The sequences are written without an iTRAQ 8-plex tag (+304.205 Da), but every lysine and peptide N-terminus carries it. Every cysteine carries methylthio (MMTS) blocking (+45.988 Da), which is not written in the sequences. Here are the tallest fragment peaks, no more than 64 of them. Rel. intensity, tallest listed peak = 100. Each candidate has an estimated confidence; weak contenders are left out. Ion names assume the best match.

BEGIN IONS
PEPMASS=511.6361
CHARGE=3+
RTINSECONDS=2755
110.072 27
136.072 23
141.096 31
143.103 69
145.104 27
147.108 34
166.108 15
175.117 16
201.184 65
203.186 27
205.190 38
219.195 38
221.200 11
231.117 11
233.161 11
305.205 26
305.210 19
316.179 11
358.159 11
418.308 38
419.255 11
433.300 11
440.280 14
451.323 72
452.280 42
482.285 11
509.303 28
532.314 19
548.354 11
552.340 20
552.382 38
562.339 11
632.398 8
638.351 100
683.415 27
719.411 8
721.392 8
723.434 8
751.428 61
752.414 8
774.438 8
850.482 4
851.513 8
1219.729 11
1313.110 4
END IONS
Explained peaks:
451.323,y1+
452.280,b1+
509.303,b2+
532.314,y7-H2O++
638.351,b3+
683.415,y3+
723.434,a4+
751.428,b4+
850.482,b5+
Call: FGELVMTK (almost certain)
Modifications: only the fixed ones | Chemical formula: C56[13C]14H117N15[15N]2O18S | Calculated mass: 1531.8894 Da | Error: -1.9 ppm | Backbone bonds with an ion: 6 of 7 | Species: Homo sapiens | Order not shown by the fragments: M6-T7

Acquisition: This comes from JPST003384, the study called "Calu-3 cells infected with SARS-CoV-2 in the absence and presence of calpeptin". Source organism: Homo sapiens. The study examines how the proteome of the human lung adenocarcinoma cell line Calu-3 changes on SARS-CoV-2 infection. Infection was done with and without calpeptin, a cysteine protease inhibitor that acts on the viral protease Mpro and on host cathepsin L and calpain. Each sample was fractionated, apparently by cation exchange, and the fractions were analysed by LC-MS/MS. Enzyme used for proteolysis: trypsin. Instrument of acquisition: TripleTOF 5600.